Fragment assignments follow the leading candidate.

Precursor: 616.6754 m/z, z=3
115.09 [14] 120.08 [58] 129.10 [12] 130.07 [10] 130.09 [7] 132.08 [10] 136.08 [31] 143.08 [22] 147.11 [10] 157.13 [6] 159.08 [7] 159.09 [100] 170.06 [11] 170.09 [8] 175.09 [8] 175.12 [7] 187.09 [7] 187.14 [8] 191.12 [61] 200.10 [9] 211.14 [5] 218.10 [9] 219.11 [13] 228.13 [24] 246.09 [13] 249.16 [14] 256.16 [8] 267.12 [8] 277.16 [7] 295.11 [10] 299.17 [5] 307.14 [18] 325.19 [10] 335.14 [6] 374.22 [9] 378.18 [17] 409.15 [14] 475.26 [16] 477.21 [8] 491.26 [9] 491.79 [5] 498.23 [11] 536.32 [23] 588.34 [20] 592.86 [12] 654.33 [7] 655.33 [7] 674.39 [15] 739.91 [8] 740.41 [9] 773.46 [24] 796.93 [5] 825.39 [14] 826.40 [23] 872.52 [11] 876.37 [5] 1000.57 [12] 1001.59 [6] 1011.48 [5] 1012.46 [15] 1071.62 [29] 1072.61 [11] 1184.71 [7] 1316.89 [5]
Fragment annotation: 115.09: a2, 136.08: imm Y, 143.08: b2, 175.12: y1, 256.16: b3, 299.17: internal ALN, 374.22: y3, 409.15: internal NMY, 475.26: y4, 491.79: y8-H2O++, 536.32: y9++, 588.34: y5, 592.86: y10++, 674.39: y11++, 739.91: y12++, 740.41: y12++ M+1, 773.46: y6, 796.93: y13++, 872.52: y7, 1071.62: y9, 1184.71: y10
Best candidate: AALNMYIAQVK[Carbamidomethyl]LTAQR
Est. probability: 90%
Could also be: none
Calculated monoisotopic mass: 1847.0087 Da | Backbone bonds with an ion: 12 of 15 | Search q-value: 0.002 | Precursor neutral mass: 1847.004 Da

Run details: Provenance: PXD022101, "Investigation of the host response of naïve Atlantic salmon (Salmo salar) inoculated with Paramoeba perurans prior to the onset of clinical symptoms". The biological material was derived from Salmo salar. Conditions of this sample: material: blood serum. Proteolytic enzyme: trypsin. The instrument was Q Exactive, and the fragmentation method was HCD.